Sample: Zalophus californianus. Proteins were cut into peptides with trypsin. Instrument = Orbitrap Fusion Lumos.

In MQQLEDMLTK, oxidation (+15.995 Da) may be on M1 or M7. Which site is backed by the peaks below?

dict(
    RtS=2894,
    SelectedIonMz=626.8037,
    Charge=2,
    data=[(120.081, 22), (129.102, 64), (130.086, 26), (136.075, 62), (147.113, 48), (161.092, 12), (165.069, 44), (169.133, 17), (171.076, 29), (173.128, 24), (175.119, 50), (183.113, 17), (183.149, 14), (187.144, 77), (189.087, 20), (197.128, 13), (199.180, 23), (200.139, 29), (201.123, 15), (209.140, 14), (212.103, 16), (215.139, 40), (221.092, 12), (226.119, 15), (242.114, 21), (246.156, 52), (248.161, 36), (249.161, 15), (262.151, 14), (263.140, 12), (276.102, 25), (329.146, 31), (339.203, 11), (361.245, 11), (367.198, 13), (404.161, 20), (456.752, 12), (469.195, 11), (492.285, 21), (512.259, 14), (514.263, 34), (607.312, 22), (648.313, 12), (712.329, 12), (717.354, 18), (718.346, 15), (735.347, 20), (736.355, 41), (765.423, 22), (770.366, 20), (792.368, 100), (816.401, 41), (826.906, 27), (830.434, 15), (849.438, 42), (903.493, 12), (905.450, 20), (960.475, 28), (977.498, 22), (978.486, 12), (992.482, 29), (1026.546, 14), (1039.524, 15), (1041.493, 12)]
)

The assignment to M1 agrees with b2 at 276.102, y6 at 736.355 and y7 at 849.438, while the assignment to M7 does not. The residue carrying it is M1: M(ox)QQLEDMLTK.

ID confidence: 0.99
Peak annotations: 147.113: y1 | 248.161: y2 | 361.245: y3 | 492.285: y4 | 607.312: y5 | 736.355: y6 | 849.438: y7 | 977.498: y8 | 276.102: b2 | 404.161: b3 | 129.102: y1-H2O | 130.086: y1-NH3 | 718.346: y6-H2O | 960.475: y8-NH3 | 212.103: b2-CH4SO